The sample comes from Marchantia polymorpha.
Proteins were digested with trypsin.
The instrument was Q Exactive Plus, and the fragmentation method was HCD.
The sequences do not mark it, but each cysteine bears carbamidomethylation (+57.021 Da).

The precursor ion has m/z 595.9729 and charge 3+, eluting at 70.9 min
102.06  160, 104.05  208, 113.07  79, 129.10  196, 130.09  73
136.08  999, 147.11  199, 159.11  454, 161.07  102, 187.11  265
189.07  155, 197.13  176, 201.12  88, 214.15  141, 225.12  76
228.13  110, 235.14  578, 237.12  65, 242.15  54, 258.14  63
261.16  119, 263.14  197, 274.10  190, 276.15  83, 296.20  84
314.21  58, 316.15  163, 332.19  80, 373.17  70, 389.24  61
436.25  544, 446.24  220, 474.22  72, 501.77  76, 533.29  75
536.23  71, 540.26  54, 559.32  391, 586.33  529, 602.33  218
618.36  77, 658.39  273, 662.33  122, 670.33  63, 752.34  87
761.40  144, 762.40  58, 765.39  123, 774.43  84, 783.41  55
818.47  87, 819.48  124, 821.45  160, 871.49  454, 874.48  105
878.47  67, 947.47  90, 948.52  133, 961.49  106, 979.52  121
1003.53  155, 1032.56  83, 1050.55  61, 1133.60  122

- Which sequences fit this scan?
  VYSGEVTAGTYVLNANK (almost certain, 99%)

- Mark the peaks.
  immonium Y = 136.08, a2 = 235.14, y5 = 559.32, y6 = 658.39, y4 = 446.24, y1 = 147.11, b2 = 263.14, y1-H2O = 129.10, int. SGE = 274.10, y7 = 821.45, immonium E = 102.06, y11-H2O = 1133.60, y9 = 979.52, y2 = 261.16, y10-H2O = 1032.56, y3 = 332.19, y1-NH3 = 130.09, b5 = 536.23, int. SGEV = 373.17, y10 = 1050.55
Probable second peptide in the scan: LSILYPATTGR (2+), giving b2 = 201.12, b3 = 314.21, y6 = 602.33, y7 = 765.39, y8 = 878.47